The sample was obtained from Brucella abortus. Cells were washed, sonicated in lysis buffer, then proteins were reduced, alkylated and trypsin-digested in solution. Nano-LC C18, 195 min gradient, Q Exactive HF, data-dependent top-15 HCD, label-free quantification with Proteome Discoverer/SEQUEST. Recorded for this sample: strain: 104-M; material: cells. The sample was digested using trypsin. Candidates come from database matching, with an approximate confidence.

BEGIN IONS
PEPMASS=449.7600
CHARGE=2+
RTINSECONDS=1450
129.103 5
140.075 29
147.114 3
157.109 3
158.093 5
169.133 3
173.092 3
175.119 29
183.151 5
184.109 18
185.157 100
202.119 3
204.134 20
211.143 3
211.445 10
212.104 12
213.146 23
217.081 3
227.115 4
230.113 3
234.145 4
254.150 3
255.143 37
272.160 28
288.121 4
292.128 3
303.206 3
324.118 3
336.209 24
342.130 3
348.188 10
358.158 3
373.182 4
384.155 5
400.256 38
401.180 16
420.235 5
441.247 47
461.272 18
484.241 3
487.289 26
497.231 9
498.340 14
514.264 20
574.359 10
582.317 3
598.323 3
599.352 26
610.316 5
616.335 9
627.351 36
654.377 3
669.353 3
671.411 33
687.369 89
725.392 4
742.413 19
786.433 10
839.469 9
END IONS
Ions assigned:
mz,ion
175.119,y1+ +R
498.340,y4+ +LIP
742.413,y6+ +DE
401.180,b3+ +RDE
514.264,b4+ +L
627.351,b5+ +I
157.109,y1-H2O+
158.093,y1-NH3+
255.143,y2-NH3+
725.392,y6-NH3+
384.155,b3-NH3+
610.316,b5-NH3+
373.182,a3+
599.352,a5+
441.247,parent-NH3++
Plausible peptides:
* RDELIPR - 98%
Elemental formula: C38H67N13O12
Monoisotopic mass: 897.5032 Da
Error: +2.5 ppm
Cleavages seen: 5 of 6
From protein: Transcription termination/antitermination protein NusA (nusA, Q57AA2)
Species: Brucella abortus
Measured neutral mass: 897.505 Da